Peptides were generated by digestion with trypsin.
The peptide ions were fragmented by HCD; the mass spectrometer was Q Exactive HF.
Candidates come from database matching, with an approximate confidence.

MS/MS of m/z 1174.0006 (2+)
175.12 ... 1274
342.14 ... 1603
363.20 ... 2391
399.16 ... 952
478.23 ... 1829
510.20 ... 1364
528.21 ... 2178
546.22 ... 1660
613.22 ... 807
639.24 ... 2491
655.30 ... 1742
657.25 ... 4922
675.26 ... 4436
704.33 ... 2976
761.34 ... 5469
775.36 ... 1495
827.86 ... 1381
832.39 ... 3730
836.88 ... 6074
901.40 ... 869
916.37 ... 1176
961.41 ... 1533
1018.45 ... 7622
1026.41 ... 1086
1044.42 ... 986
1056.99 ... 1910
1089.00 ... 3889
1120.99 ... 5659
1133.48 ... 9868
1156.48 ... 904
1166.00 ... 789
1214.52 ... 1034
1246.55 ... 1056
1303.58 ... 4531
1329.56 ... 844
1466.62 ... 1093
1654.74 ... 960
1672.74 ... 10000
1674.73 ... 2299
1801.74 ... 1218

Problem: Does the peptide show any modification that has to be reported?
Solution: Yes, specifically deamidation on N15.

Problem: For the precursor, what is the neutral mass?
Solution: By the relation M = (m/z − 1.00728) × 2, M is 2345.987 Da.

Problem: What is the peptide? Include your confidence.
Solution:
1. SGGGTGEEPGSQGLN[+0.9840]GEAGPEDSTR (prob. 99%)

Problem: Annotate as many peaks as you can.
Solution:
y1+: 175.12
y3+: 363.20
y4+: 478.23
y6+: 704.33
y7+: 761.34
y8+: 832.39
y9+: 961.41
y10+: 1018.45
y11+: 1133.48
y12+: 1246.55
y13+: 1303.58
y17+: 1672.74
y17++: 836.88
y18++: 901.40
b7+: 546.22
b8+: 675.26
b11+: 916.37
b12+: 1044.42
b14+: 1214.52
b15+: 1329.56
y17-H2O+: 1654.74
y17-H2O++: 827.86
b5-H2O+: 342.14
b6-H2O+: 399.16
b7-H2O+: 528.21
b8-H2O+: 657.25
b12-H2O+: 1026.41